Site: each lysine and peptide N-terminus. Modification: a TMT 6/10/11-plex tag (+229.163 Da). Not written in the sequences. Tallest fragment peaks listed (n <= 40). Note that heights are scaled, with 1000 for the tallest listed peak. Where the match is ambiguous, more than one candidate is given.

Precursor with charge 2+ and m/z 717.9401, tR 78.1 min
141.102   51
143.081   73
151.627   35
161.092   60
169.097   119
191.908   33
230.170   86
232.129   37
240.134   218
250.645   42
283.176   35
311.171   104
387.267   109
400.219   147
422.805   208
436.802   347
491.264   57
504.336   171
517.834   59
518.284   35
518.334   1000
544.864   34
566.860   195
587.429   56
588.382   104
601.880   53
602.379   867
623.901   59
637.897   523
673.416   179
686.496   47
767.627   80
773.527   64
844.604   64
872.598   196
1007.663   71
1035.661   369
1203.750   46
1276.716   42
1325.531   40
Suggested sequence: KVSVYPAAAA [99%]
Chemical formula: C61[13C]8H113N13[15N]2O17; Calculated mass: 1433.8648 Da; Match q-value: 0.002; From protein: Large ribosomal subunit protein bL27 (rpmA, A0A0D6UD47); Protein positions: 86-95; Specificity: one end was not made by the enzyme
Labelled peaks: 141.102 int. PA-CO | 143.081 y2-H2O | 161.092 y2 | 169.097 int. PA | 230.170 whole tag | 232.129 y3 | 240.134 int. PAA | 311.171 int. PAAA | 400.219 y5 | 518.334 b5^2 | 566.860 b6^2 | 587.429 b1 | 602.379 b7^2 | 637.897 b8^2 | 673.416 b9^2 | 686.496 b2 | 773.527 b3 | 844.604 a4 | 872.598 b4 | 1007.663 a5 | 1035.661 b5 | 1203.750 b7

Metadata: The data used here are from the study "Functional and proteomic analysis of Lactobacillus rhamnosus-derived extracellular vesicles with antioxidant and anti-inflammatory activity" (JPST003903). The material is from Lacticaseibacillus rhamnosus. Recorded for this sample: strain: BS-Pro-8 (KCTC 15876BP); material: bacterial vesicles (extracellular vesicles and cell-derived vesicles, pooled); method: TMT 6-plex, nano-LC C18, Orbitrap Exploris 480; tmt channels: extracellular vesicles and cell-derived vesicles. enzyme=trypsin. For these spectra the fragmentation method was HCD.